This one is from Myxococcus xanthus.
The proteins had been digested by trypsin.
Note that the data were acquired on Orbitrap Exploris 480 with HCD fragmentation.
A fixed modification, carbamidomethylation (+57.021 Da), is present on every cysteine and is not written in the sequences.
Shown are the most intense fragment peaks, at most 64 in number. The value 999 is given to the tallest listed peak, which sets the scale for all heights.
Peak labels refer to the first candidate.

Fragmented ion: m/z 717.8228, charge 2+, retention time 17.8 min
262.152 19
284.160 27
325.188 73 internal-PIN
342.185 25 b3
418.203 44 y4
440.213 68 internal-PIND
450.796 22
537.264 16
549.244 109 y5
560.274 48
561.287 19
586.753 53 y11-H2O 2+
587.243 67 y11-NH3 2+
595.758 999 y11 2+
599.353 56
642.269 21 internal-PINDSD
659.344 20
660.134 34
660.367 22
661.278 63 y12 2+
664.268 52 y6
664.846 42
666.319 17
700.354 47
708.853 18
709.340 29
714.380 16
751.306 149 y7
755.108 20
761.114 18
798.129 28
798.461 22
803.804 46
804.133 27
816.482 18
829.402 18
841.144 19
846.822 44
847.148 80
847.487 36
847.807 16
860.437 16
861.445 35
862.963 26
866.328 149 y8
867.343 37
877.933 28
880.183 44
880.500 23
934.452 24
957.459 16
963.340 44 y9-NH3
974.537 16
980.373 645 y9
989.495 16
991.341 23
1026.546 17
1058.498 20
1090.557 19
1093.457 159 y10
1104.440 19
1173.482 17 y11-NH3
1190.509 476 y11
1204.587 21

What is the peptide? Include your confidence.
LMPINDSDMGGER, 99%

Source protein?
Acyl-phosphate glycerol 3-phosphate acyltransferase (BHS09_30090, A0AAE6G4Q8), residues 164 to 176; the same sequence is also encoded elsewhere (other genes: 1).